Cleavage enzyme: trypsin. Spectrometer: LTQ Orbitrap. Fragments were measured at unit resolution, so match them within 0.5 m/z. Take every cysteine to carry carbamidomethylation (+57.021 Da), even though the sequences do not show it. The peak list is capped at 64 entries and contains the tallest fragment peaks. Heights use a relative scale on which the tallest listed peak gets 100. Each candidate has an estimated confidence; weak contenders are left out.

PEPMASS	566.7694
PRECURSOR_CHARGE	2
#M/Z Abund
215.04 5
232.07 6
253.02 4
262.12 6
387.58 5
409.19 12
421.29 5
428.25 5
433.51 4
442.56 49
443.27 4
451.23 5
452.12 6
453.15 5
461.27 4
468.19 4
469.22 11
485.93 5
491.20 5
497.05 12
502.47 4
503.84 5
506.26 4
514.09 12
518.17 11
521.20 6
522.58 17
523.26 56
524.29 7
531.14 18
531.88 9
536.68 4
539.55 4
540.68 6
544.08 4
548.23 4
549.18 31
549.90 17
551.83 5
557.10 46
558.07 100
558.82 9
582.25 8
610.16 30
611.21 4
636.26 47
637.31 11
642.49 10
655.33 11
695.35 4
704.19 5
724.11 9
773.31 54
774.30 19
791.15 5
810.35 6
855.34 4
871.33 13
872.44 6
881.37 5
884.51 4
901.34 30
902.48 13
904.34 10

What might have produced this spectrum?
ACQHLNFSR (99%)

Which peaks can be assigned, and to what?
262.12 (y2), 409.19 (y3), 523.26 (y4), 636.26 (y5), 773.31 (y6), 901.34 (y7), 451.23 (y7(2+)), 531.14 (y8(2+)), 232.07 (b2), 497.05 (b4), 610.16 (b5), 724.11 (b6), 871.33 (b7), 582.25 (a5), 558.07 (p-18(2+)), 524.29 (y4 M+1), 611.21 (b5 M+1), 637.31 (y5 M+1), 774.30 (y6 M+1), 872.44 (b7 M+1), 902.48 (y7 M+1)

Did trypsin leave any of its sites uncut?
None present.